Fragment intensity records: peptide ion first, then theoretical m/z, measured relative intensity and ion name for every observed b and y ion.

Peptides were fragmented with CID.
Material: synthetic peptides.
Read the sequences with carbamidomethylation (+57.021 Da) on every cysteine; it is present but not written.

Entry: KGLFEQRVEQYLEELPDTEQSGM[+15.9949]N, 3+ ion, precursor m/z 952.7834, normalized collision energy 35
280.096	2	y(2)
337.118	3	y(3)
352.192	1	b(6) 2+
424.150	11	y(4)
430.243	4	b(7) 2+
446.276	2	b(4)
479.777	3	b(8) 2+
544.298	10	b(9) 2+
552.208	14	y(5)
575.319	3	b(5)
608.328	24	b(10) 2+
681.251	10	y(6)
689.859	38	b(11) 2+
703.377	1	b(6)
746.401	106	b(12) 2+
782.299	15	y(7)
810.923	128	b(13) 2+
875.444	313	b(14) 2+
897.325	14	y(8)
931.986	999	b(15) 2+
958.547	5	b(8)
980.512	24	b(16) 2+
994.378	359	y(9)
1038.026	49	b(17) 2+
1077.486	1	y(18) 2+
1087.589	4	b(9)
1088.550	48	b(18) 2+
1107.462	89	y(10)
1153.071	76	b(19) 2+
1206.037	2	y(20) 2+
1215.648	2	b(10)
1217.100	109	b(20) 2+
1236.505	25	y(11)
1260.616	45	b(21) 2+
1289.127	32	b(22) 2+
1336.113	1	y(22) 2+
1362.645	25	b(23) 2+
1364.624	5	y(23) 2+
1365.547	28	y(12)
1378.711	1	b(11)
1478.631	8	y(13)
1491.795	1	b(12)
1620.838	1	b(13)
1641.695	3	y(14)
1749.881	1	b(14)
1769.753	1	y(15)
1862.965	1	b(15)
1898.796	1	y(16)

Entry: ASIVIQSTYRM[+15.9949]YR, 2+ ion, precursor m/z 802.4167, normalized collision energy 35
272.160	370	b(3)
338.182	362	y(2)
371.229	999	b(4)
453.219	99	y(6) 2+
484.313	480	b(5)
485.218	845	y(3)
560.311	652	b(10) 2+
612.372	423	b(6)
617.306	490	y(9) 2+
641.319	422	y(4)
699.404	253	b(7)
715.361	752	b(12) 2+
723.382	825	y(11) 2+
905.430	141	y(6)
963.515	52	b(9)
992.462	26	y(7)
1119.616	529	b(10)
1120.520	554	y(8)
1233.604	194	y(9)
1266.651	211	b(11)
1332.673	35	y(10)
1429.714	351	b(12)
1445.757	241	y(11)

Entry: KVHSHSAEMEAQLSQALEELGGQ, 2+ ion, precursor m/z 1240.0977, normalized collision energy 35
365.230	15	b(3)
374.203	16	y(4)
452.262	3	b(4)
503.246	51	y(5)
589.320	75	b(5)
604.280	7	b(11) 2+
632.289	43	y(6)
668.309	16	b(12) 2+
676.353	34	b(6)
745.373	51	y(7)
747.390	36	b(7)
768.367	28	b(14) 2+
816.410	69	y(8)
832.396	40	b(15) 2+
876.432	135	b(8)
924.457	83	b(17) 2+
944.468	61	y(9)
988.978	210	b(18) 2+
1007.473	169	b(9)
1014.471	17	y(19) 2+
1031.500	131	y(10)
1053.500	466	b(19) 2+
1110.042	970	b(20) 2+
1126.516	121	y(21) 2+
1136.515	271	b(10)
1138.552	310	b(21) 2+
1144.584	96	y(11)
1167.063	999	b(22) 2+
1176.050	75	y(22) 2+
1207.552	558	b(11)
1272.643	41	y(12)
1335.611	319	b(12)
1343.680	47	y(13)
1448.695	461	b(13)
1472.723	34	y(14)
1535.727	135	b(14)
1603.763	39	y(15)
1663.786	255	b(15)
1732.806	15	y(16)
1734.823	225	b(16)
1803.843	8	y(17)
1847.907	214	b(17)
1890.875	58	y(18)
1976.949	165	b(18)

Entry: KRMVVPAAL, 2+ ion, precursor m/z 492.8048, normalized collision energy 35
132.102	1	y(1)
203.139	63	y(2)
258.160	4	b(4) 2+
274.176	7	y(3)
285.203	5	b(2)
307.694	4	b(5) 2+
356.220	27	b(6) 2+
371.229	355	y(4)
391.739	230	b(7) 2+
416.244	3	b(3)
427.257	999	b(8) 2+
428.757	27	y(8) 2+
470.297	56	y(5)
515.312	29	b(4)
569.366	3	y(6)
614.381	442	b(5)
700.406	2	y(7)
711.433	17	b(6)
782.471	117	b(7)
853.508	57	b(8)
856.507	8	y(8)

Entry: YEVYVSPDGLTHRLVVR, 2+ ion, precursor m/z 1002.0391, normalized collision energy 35
293.113	74	b(2)
373.256	31	y(3)
392.182	108	b(3)
486.340	77	y(4)
497.319	13	y(8) 2+
525.830	935	y(9) 2+
555.245	100	b(4)
583.344	49	y(10) 2+
631.870	60	y(11) 2+
642.441	43	y(5)
654.313	81	b(5)
675.386	74	y(12) 2+
681.322	21	b(12) 2+
724.920	127	y(13) 2+
741.345	111	b(6)
759.373	46	b(13) 2+
779.500	50	y(6)
806.452	109	y(14) 2+
815.915	48	b(14) 2+
838.398	42	b(7)
855.986	619	y(15) 2+
865.449	87	b(15) 2+
880.548	42	y(7)
914.983	95	b(16) 2+
920.507	78	y(16) 2+
953.425	161	b(8)
993.632	412	y(8)
1010.447	2	b(9)
1050.653	999	y(9)
1123.531	25	b(10)
1165.680	13	y(10)
1224.578	29	b(11)
1262.733	46	y(11)
1349.765	52	y(12)
1361.637	14	b(12)
1448.833	11	y(13)
1517.738	31	b(13)
1611.897	9	y(14)
1630.822	19	b(14)
1710.965	6	y(15)
1729.891	24	b(15)
1828.959	207	b(16)
1840.008	2	y(16)

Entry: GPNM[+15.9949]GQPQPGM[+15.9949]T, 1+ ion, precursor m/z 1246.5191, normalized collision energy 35
416.160	15	b(4)
421.175	279	y(4)
473.181	10	b(5)
549.234	20	y(5)
601.240	124	b(6)
646.286	999	y(6)
698.293	36	b(7)
774.345	38	y(7)
826.351	644	b(8)
831.367	29	y(8)
923.404	26	b(9)
978.402	46	y(9)
980.425	46	b(10)
1092.445	110	y(10)
1127.461	226	b(11)
1189.498	11	y(11)

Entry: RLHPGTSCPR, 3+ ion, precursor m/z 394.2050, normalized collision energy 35
175.119	12	y(1)
204.129	27	b(3) 2+
216.605	2	y(3) 2+
252.656	36	b(4) 2+
260.121	6	y(4) 2+
270.192	17	b(2)
272.172	34	y(2)
281.166	123	b(5) 2+
310.645	13	y(5) 2+
331.690	37	b(6) 2+
339.155	5	y(6) 2+
375.206	32	b(7) 2+
387.682	878	y(7) 2+
407.251	999	b(3)
432.202	44	y(3)
455.222	16	b(8) 2+
456.211	34	y(8) 2+
503.748	10	b(9) 2+
504.304	8	b(4)
512.753	10	y(9) 2+
519.234	85	y(4)
561.326	30	b(5)
620.282	122	y(5)
662.373	4	b(6)
677.304	70	y(6)
774.356	30	y(7)
909.436	1	b(8)

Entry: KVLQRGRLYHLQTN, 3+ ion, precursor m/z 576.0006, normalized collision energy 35
228.171	6	b(2)
234.108	89	y(2)
235.160	7	b(4) 2+
313.211	4	b(5) 2+
341.255	13	b(3)
362.167	24	y(3)
419.772	20	b(7) 2+
469.313	15	b(4)
475.251	27	y(4)
476.314	23	b(8) 2+
522.783	58	y(8) 2+
551.294	24	y(9) 2+
612.310	54	y(5)
625.414	17	b(5)
626.375	431	b(10) 2+
629.344	20	y(10) 2+
682.436	15	b(6)
682.917	543	b(11) 2+
693.373	26	y(11) 2+
746.947	999	b(12) 2+
749.916	140	y(12) 2+
775.373	56	y(6)
797.470	175	b(13) 2+
799.450	546	y(13) 2+
838.537	1	b(7)
888.457	5	y(7)
1114.684	1	b(9)
1251.743	1	b(10)

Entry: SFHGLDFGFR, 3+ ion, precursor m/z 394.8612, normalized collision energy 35
161.597	15	y(2) 2+
175.119	46	y(1)
190.108	47	y(3) 2+
215.098	37	b(4) 2+
235.108	40	b(2)
263.642	355	y(4) 2+
271.640	44	b(5) 2+
321.156	95	y(5) 2+
322.187	204	y(2)
329.153	328	b(6) 2+
372.167	75	b(3)
379.209	999	y(3)
402.687	137	b(7) 2+
406.208	6	y(7) 2+
429.188	17	b(4)
431.198	83	b(8) 2+
474.738	74	y(8) 2+
504.732	28	b(9) 2+
526.277	236	y(4)
542.272	89	b(5)
548.272	10	y(9) 2+
641.304	49	y(5)
657.299	205	b(6)
804.367	21	b(7)
861.389	4	b(8)

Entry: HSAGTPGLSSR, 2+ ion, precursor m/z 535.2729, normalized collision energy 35
175.119	39	y(1)
225.098	567	b(2)
227.606	2	b(5) 2+
260.148	84	y(5) 2+
262.151	18	y(2)
276.132	2	b(6) 2+
296.135	78	b(3)
308.674	11	y(6) 2+
349.183	55	y(3)
353.157	31	b(4)
359.198	3	y(7) 2+
361.185	10	b(8) 2+
387.709	10	y(8) 2+
404.701	6	b(9) 2+
423.227	25	y(9) 2+
448.217	15	b(10) 2+
454.204	213	b(5)
462.267	75	y(4)
466.743	58	y(10) 2+
519.289	54	y(5)
551.257	5	b(6)
608.279	21	b(7)
616.341	602	y(6)
717.389	70	y(7)
721.363	30	b(8)
774.410	477	y(8)
808.395	9	b(9)
845.448	999	y(9)
895.427	16	b(10)
932.480	527	y(10)

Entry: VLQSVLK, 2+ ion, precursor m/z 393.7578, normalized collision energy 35
147.113	23	y(1)
213.160	305	b(2)
260.197	22	y(2)
287.682	8	y(5) 2+
341.218	51	b(3)
344.224	23	y(6) 2+
359.265	8	y(3)
428.250	6	b(4)
446.297	117	y(4)
527.319	240	b(5)
574.356	999	y(5)
640.403	28	b(6)
687.440	95	y(6)

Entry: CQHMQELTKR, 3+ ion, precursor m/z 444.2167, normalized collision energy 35
152.111	5	y(2) 2+
175.119	128	y(1)
202.634	40	y(3) 2+
259.176	294	y(4) 2+
279.102	40	b(4) 2+
289.096	137	b(2)
303.214	135	y(2)
323.698	62	y(5) 2+
343.131	101	b(5) 2+
387.727	294	y(6) 2+
404.262	629	y(3)
407.652	176	b(6) 2+
426.155	404	b(3)
453.247	285	y(7) 2+
464.194	56	b(7) 2+
514.718	49	b(8) 2+
517.346	359	y(4)
521.777	999	y(8) 2+
557.196	115	b(4)
578.766	58	b(9) 2+
585.806	52	y(9) 2+
646.388	251	y(5)
685.254	64	b(5)
774.447	88	y(6)
814.297	116	b(6)
905.487	17	y(7)
927.381	10	b(7)
1028.429	19	b(8)